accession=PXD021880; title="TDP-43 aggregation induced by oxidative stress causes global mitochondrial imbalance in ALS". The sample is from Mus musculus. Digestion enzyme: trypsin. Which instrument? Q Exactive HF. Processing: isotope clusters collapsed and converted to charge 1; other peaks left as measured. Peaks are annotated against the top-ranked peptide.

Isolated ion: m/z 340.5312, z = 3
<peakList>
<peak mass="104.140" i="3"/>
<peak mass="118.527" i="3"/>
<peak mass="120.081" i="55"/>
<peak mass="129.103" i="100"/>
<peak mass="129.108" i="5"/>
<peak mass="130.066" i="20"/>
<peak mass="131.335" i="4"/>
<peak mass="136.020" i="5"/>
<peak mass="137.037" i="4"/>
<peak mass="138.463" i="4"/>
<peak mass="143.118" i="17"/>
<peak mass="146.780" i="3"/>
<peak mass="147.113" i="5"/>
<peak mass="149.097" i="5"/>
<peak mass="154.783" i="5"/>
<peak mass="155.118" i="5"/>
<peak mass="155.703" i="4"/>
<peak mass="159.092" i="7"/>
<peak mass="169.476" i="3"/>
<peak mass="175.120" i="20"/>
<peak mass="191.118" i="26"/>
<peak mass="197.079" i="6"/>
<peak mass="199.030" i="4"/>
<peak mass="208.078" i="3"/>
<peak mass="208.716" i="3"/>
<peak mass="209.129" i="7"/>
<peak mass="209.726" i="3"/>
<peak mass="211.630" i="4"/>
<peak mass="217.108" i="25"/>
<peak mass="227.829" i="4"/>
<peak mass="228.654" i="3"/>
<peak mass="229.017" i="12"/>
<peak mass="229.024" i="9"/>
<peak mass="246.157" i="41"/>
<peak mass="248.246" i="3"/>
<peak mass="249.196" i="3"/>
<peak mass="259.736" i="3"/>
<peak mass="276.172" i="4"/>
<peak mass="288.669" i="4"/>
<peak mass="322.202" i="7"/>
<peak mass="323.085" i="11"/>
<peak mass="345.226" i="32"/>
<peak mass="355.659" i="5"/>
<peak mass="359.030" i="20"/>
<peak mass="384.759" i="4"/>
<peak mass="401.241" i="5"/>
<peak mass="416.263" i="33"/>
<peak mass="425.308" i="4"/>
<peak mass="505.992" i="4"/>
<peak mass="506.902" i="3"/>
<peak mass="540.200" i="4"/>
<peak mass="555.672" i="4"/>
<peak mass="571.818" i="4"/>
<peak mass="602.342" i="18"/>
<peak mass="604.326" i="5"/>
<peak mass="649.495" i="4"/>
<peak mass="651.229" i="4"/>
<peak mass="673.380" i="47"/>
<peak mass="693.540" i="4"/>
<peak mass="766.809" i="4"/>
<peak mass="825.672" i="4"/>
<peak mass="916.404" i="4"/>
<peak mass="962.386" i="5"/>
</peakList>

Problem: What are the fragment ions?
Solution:
ion	m/z
imm. F	120.081
imm. W	159.092
y1	175.120
a2	191.118
y2	246.157
internal FK	276.172
y3	345.226
y7(2+)	401.241
y4	416.263
y5	602.342
b5	604.326
y6	673.380

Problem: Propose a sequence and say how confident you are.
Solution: AFKAWAVAR
Confidence in the match: 0.99

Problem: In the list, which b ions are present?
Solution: b5.

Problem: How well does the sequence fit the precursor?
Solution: Calculated m/z: 340.5310; error: +0.5 ppm.

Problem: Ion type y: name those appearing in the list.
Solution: y1, y2, y3, y4, y5, y6 and y7.

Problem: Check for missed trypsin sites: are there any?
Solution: The sequence shows 1: after K3.